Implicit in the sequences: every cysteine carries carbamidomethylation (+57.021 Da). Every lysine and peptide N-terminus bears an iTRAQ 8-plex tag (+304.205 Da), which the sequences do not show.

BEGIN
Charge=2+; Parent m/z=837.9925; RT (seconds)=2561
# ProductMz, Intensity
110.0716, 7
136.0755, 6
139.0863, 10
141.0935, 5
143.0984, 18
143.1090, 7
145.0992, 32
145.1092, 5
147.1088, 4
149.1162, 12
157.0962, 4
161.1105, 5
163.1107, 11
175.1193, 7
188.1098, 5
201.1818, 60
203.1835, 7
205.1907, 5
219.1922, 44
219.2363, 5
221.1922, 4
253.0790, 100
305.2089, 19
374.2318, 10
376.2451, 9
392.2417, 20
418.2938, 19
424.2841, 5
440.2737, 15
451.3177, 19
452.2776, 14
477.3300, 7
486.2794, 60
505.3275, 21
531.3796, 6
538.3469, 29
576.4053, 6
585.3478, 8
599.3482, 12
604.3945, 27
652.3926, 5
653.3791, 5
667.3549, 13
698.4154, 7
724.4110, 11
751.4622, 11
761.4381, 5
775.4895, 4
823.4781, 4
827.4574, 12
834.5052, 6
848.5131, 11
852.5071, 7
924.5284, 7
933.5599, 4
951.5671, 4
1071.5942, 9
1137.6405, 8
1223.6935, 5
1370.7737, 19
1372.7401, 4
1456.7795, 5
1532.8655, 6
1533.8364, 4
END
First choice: FFVEPVNSK - 99%
Calculated monoisotopic mass: 1673.9602 Da; Error: +6.1 ppm; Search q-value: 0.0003; Source protein: Phosphatidylinositol-3-phosphatase SAC1 (C7M84_019424, A0A423SER4); Position in protein: 18-26; Observed mass: 1673.970 Da
Fragment assignments:
451.3177	y1
538.3469	y2
652.3926	y3
751.4622	y4
848.5131	y5
1223.6935	y8
452.2776	b1
599.3482	b2
698.4154	b3
827.4574	b4
424.2841	a1

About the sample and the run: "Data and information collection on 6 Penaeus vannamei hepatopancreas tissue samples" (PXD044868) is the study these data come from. Organism: Penaeus vannamei. The sample: material: hepatopancreas; treatment: white spot syndrome virus infection; time: 12 h post infection. The proteins underwent trypsin digestion. Spectra from Q Exactive HF.